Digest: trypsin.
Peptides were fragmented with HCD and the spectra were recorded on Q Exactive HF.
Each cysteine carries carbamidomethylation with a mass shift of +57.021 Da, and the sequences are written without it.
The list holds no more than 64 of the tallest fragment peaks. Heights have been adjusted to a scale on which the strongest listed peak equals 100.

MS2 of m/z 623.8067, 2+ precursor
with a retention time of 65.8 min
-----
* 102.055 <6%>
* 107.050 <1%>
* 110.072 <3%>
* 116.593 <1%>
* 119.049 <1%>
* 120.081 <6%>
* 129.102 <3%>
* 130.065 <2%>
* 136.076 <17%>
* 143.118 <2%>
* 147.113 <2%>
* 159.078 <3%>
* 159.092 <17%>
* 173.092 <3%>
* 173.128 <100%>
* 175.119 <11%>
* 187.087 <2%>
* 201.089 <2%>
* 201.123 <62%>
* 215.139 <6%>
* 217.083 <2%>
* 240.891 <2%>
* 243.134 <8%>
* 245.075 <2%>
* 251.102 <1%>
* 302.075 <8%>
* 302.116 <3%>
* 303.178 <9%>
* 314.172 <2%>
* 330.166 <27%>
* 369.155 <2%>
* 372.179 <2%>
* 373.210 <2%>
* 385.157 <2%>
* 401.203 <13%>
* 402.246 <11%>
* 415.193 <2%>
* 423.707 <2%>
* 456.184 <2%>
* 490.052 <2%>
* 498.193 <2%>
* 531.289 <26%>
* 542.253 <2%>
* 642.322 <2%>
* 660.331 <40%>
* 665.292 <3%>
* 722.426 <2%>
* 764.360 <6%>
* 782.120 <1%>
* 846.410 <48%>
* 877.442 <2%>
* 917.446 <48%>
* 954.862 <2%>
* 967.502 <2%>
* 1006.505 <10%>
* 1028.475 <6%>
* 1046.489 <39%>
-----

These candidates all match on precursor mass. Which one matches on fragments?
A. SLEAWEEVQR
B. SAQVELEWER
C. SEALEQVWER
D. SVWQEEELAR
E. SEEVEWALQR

A.

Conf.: 99%
Peak labels: 173.13 [a2], 201.12 [b2], 917.45 [y7], 846.41 [y6], 660.33 [y5], 1046.49 [y8], 330.17 [b3], 531.29 [y4], 159.09 [imm(W)], 401.20 [b4], 175.12 [y1], 402.25 [y3], 303.18 [y2], 243.13 [int LE], 215.14 [int LE-CO], 102.06 [imm(E)], 1028.48 [y8-H2O], 173.09 [int EA-CO], 642.32 [y5-H2O], 201.09 [int EA], 415.19 [y6-NH3(2+)], 423.71 [y6(2+)], 373.21 [a4], 314.17 [int LEA]